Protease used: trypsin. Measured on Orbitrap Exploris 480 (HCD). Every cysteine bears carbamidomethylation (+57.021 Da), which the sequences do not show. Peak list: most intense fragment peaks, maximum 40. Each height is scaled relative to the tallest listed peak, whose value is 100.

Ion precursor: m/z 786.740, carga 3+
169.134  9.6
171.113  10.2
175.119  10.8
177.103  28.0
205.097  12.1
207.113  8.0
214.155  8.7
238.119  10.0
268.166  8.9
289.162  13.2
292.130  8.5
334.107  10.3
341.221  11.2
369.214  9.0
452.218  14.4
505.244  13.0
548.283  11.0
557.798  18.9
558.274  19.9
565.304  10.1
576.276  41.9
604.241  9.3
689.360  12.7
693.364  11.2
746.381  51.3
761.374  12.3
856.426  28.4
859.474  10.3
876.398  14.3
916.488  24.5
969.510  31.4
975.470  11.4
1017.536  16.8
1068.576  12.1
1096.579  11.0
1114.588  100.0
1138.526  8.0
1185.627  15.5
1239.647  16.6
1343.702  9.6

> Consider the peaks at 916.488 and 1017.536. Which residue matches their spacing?
Gap 101.048: threonine (T), residue mass 101.048.

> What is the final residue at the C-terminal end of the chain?
Arginine, symbol R.

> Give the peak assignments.
175.119 [y1]; 289.162 [y2]; 689.360 [y6]; 746.381 [y7]; 859.474 [y8]; 916.488 [y9]; 1017.536 [y10]; 1114.588 [y11]; 557.798 [y11^2+]; 1185.627 [y12]; 1343.702 [y14]; 205.097 [b2]; 292.130 [b3]; 576.276 [b7]; 1096.579 [y11-18]; 1239.647 [y13-17]; 558.274 [b7-18]; 177.103 [a2]; 548.283 [a7]; 171.113 [internal-GL]; 268.166 [internal-GLP]; 341.221 [internal-GLGI]; 369.214 [internal-PVAT]

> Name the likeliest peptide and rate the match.
- GFSGGGLPVATASAAPTGLGIASENR - near certain, 99%

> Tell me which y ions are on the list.
y1, y2, y6, y7, y8, y9, y10, y11, y12 and y14.

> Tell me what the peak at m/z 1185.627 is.
At m/z 1185.627 the ion is y12, which denotes the last 12 residues (APTGLGIASENR), charge 1+.

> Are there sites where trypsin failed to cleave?
Missed cleavages: none.

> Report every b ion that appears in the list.
b2, b3 and b7.